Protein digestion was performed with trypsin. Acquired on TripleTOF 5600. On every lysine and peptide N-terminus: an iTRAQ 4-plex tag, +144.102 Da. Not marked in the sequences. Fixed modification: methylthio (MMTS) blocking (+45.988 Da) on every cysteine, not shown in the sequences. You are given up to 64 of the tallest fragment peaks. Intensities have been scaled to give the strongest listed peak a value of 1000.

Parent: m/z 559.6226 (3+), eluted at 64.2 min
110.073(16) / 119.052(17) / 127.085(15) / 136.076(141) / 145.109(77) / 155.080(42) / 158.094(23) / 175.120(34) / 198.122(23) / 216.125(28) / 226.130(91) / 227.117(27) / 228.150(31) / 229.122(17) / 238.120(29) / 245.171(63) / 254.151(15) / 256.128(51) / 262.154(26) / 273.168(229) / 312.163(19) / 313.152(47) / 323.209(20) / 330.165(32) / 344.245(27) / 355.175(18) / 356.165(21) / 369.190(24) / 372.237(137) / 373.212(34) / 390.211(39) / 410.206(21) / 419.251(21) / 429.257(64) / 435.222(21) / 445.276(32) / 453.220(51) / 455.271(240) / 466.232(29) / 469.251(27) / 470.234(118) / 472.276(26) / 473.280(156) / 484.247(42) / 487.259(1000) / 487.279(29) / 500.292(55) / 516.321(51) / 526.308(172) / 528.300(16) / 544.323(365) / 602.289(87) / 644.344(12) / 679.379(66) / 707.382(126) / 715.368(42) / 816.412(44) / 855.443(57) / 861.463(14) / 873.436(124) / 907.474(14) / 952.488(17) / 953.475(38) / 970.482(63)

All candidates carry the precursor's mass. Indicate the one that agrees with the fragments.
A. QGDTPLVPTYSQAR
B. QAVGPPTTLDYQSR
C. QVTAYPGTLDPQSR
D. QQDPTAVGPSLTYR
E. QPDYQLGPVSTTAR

C = QVTAYPGTLDPQSR. Number of matched b and y ions: 2 for A, 5 for B, 15 for C, 2 for D and 2 for E.

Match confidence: 99%
Peak identities: y1 +R at 175.12, y2 +S at 262.15, y3 +Q at 390.21, y4 +P at 487.26, y5 +D at 602.29, y6 +L at 715.37, y7 +T at 816.41, y8 +G at 873.44, y9 +P at 970.48, b1 +Q at 273.17, b2 +V at 372.24, b3 +T at 473.28, b4 +A at 544.32, b5 +Y at 707.38, b7 +PG at 861.46, y1-NH3 at 158.09, y4-H2O at 469.25, y4-NH3 at 470.23, y8-H2O at 855.44, y9-H2O at 952.49, y9-NH3 at 953.48, b3-H2O at 455.27, b4-H2O at 526.31, a1 at 245.17, a2 at 344.25, internal PG-CO at 127.09, internal PG at 155.08, internal PGT-H2O at 238.12, internal PGT at 256.13, internal PQS at 313.15, internal TLD at 330.17, internal VTAY at 435.22, Y immonium at 136.08, whole tag at 145.11